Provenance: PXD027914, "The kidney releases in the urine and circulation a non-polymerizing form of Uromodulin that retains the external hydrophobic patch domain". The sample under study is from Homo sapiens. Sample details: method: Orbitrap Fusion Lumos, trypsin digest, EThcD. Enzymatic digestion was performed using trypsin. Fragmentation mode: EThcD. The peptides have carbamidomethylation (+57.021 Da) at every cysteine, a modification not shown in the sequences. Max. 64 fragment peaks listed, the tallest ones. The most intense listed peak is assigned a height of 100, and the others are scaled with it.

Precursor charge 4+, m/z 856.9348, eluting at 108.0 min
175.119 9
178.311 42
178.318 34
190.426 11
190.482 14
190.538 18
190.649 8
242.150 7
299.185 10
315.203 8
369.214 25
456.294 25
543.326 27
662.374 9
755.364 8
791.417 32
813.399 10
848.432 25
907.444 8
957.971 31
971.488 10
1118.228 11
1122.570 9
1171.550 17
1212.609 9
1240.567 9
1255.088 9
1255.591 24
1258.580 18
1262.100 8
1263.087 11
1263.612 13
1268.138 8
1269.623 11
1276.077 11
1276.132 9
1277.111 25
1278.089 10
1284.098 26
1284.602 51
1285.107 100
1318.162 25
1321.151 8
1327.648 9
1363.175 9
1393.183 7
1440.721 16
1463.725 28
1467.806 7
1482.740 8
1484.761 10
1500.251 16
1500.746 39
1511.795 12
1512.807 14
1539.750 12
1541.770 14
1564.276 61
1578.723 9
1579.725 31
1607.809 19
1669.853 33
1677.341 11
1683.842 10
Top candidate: GHHILSETELHVNDVDTDVAHISFTLTQAPK - 0.90
Error: +1.2 ppm; Species: Homo sapiens; Precursor neutral mass: 3423.710 Da; Residues the ladder does not order: G1-H2, H3-I4, L5-S6, T8-N13, D14-D16, D18-T25, L26-T27, A29-K31
Peak labels:
y3 315.203
z3 299.185
z14 1511.795
z18^2 971.488
z24^2 1318.162
z27^2 1482.740
z29^2 1607.809
c6 662.374
c7 791.417
c13 1484.761
c16^2 907.444
c17^2 957.971
c25^2 1393.183
c27^2 1500.251
c28^2 1564.276
z14+1 1512.807
c27^2 M+1 1500.746